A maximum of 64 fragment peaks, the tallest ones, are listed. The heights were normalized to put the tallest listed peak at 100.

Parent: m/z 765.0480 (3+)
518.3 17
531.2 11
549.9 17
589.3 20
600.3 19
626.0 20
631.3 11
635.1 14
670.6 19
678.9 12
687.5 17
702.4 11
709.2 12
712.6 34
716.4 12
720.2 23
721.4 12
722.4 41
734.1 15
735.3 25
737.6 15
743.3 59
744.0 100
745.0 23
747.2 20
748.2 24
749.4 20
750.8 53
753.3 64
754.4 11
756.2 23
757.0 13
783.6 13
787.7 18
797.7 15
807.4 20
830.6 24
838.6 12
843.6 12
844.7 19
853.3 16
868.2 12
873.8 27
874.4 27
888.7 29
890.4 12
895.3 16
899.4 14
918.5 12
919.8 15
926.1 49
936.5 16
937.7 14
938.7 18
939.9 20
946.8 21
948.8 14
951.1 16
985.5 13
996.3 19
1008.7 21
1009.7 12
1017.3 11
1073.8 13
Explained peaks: 518.3 [y5]; 589.3 [y6 +A]; 720.2 [y7 +M]; 807.4 [y8 +S]; 936.5 [y9 +E]; 985.5 [b9]; 744.0 [b14^2]; 787.7 [b15^2 +S]; 888.7 [b17^2 +MA]; 721.4 [y7 M+1]
Peptide candidates:
#1 (carb)-KILSESGLNITSAESMADGAQK (prob. 55%)
#2 K(carb)ILSESGLNITSAESMADGAQK (prob. 15%)
Too few site-determining ions to place the modification firmly.

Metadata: The analysed material came from Bacillus subtilis subsp. subtilis str. 168. Recorded for this sample: strain: 168 trp+; material: cells; extract: Lys-C digest; method: LTQ Orbitrap Elite, CID. Precursors were fragmented using CID. Expect fragment mass errors of up to 0.5 m/z.